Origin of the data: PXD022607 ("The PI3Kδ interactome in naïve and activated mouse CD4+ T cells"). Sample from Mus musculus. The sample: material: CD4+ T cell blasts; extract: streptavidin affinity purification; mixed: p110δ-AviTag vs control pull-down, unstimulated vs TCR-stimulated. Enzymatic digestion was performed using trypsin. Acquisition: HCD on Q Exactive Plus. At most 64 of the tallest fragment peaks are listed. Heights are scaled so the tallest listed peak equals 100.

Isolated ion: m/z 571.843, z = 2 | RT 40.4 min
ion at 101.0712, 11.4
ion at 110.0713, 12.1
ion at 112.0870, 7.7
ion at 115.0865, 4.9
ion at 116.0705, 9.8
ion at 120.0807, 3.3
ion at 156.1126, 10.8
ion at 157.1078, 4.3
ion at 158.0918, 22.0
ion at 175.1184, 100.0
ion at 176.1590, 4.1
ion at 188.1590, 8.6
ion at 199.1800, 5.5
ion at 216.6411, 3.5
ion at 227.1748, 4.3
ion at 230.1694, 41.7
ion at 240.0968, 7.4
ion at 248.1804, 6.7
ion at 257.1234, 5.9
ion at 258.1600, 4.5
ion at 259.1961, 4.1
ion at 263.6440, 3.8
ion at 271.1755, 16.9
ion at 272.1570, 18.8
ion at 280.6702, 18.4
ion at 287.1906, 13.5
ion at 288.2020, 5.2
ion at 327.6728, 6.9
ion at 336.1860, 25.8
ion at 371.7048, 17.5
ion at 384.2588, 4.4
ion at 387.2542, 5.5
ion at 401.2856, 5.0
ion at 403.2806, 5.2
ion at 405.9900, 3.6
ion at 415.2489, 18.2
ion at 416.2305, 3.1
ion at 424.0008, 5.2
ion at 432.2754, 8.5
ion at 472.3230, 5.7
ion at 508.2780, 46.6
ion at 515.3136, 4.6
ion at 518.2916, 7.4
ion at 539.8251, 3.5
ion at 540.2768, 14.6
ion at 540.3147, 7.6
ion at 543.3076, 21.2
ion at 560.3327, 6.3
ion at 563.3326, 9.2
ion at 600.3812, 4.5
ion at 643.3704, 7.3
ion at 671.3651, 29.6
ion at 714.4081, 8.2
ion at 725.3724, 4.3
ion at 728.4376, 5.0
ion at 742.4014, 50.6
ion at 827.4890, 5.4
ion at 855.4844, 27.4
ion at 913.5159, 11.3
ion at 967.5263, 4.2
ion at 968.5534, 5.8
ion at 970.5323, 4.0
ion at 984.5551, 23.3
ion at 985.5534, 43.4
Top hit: (+229.16)-GQQQALLR
Probability: 99%
Close rivals: -
Explained intensity: 55% | Cleavages seen: 7 of 7 | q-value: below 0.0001 | Protein's organism: Mus musculus | Measured neutral mass: 1141.671 Da | Order not fixed by the main ion series: none
Assignments: imm. Q (101.0712) | imm. R-NH3 (112.0870) | y1-H2O (157.1078) | y1-NH3 (158.0918) | y1 (175.1184) | internal LL-CO (199.1800) | internal LL (227.1748) | intact tag (230.1694) | internal QQ (257.1234) | a1 (259.1961) | y2-NH3 (271.1755) | b1 (287.1906) | y2 (288.2020) | y3-NH3 (384.2588) | a2 (387.2542) | y3 (401.2856) | b2 (415.2489) | y4 (472.3230) | a3 (515.3136) | b3 (543.3076) | parent-NH3^2+ (563.3326) | y5 (600.3812) | a4 (643.3704) | b4 (671.3651) | a5 (714.4081) | b5-NH3 (725.3724) | y6 (728.4376) | b5 (742.4014) | a6 (827.4890) | b6 (855.4844)